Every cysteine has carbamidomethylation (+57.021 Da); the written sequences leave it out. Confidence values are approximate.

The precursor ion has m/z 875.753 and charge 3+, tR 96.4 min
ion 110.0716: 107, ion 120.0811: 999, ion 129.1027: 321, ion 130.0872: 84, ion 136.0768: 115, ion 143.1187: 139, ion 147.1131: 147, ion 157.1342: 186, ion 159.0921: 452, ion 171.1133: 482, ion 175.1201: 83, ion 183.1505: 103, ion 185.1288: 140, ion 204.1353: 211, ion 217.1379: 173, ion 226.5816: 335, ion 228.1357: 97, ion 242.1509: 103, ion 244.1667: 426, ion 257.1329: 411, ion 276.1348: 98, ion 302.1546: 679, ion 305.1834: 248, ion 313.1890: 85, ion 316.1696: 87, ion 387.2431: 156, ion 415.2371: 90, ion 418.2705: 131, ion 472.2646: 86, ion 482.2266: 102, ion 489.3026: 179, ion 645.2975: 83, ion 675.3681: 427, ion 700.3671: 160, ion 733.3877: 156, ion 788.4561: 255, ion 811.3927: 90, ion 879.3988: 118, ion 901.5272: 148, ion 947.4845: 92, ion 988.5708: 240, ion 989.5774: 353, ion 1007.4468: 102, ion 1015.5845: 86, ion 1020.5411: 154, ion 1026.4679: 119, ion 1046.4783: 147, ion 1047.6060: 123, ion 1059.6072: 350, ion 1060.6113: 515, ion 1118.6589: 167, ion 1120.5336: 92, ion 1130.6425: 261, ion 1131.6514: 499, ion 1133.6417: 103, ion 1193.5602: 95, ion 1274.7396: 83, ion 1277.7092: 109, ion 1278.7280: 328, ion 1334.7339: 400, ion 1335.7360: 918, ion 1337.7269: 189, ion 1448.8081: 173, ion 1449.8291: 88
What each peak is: {"y1": 147.1131, "y2": 204.1353, "y4": 482.2266, "y5": 645.2975, "y7": 879.3988, "y8": 1007.4468, "y9": 1120.5336, "b9": 1046.4783, "b10": 1193.5602, "y1-18": 129.1027, "y1-17": 130.0872, "imm. F": 120.0811, "imm. Y": 136.0768}
Ranked matches: {"KTIGEMEQEFLQALQSFYYDGK": "90%"}
PTMs: none; Formula: C119H177N27O38S; Matched intensity: 18%; Bond coverage: 9 of 21; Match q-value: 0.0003; Observed mass: 2624.237 Da; Residues the ladder does not order: K1-E9, L11-A13, S16-F17, Y19-D20
Probably mixed in: VAMIGFAASLLGEALTGK/2 at m/z 874.99, with b2 171.1133, b3 302.1546, y3 305.1834, b4 415.2371, y4 418.2705, b5 472.2646, y5 489.3026, y7 675.3681, y8 788.4561, y10 988.5708, y11 1059.6072, y12 1130.6425, y13 1277.7092, y14 1334.7339

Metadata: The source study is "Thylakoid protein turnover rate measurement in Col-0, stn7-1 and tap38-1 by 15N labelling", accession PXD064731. Species sampled: Arabidopsis thaliana. Experimental condition: strain: Col-0; genotype: wild type; treatment: 15N metabolic labelling. The protein sample was treated with trypsin for digestion. Run on Orbitrap Exploris 240, fragmented with HCD.